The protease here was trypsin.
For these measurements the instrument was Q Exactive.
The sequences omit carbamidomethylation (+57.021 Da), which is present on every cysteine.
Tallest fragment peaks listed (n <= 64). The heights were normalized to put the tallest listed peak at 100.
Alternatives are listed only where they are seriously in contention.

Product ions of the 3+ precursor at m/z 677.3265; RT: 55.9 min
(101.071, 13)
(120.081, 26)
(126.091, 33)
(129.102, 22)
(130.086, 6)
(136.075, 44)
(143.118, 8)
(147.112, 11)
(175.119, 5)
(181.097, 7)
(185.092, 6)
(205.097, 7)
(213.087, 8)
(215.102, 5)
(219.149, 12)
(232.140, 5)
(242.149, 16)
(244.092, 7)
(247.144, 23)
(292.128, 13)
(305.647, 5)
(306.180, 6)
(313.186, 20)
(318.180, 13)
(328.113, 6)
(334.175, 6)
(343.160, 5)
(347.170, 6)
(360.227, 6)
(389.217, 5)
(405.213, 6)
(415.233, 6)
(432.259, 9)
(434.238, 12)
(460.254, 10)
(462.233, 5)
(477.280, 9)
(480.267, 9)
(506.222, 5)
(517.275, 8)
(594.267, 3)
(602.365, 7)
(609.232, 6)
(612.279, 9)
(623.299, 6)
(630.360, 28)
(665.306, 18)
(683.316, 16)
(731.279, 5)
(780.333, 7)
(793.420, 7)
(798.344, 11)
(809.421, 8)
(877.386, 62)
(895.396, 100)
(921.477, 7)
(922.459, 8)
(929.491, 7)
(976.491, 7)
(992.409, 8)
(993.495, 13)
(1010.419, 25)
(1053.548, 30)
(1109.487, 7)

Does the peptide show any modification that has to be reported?
Modified: yes (acetylation on K6).

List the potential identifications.
* FGIAAK[Acetyl]YQVDPDACFSAK, secure, 99%

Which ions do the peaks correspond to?
147.112 y1; 612.279 y5; 683.316 y6; 798.344 y7; 895.396 y8; 1010.419 y9; 1109.487 y10; 205.097 b2; 318.180 b3; 389.217 b4; 460.254 b5; 630.360 b6; 793.420 b7; 921.477 b8; 129.102 y1-H2O; 130.086 y1-NH3; 434.238 y4-H2O; 594.267 y5-H2O; 665.306 y6-H2O; 780.333 y7-H2O; 877.386 y8-H2O; 992.409 y9-H2O; 432.259 a5; 602.365 a6; 185.092 int DP-CO; 213.087 int DP; 215.102 int VD; 242.149 int AK[Acetyl]; 292.128 int YQ; 306.180 int K[Acetyl]Y-CO; 313.186 int AAK[Acetyl]; 328.113 int DPD; 334.175 int K[Acetyl]Y; 343.160 int QVD; 405.213 int AK[Acetyl]Y; 462.233 int K[Acetyl]YQ; 506.222 int YQVD; 101.071 Imm-Q; 120.081 Imm-F; 126.091 Imm-K(ac)-NH3; 136.075 Imm-Y; 143.118 Imm-K(ac)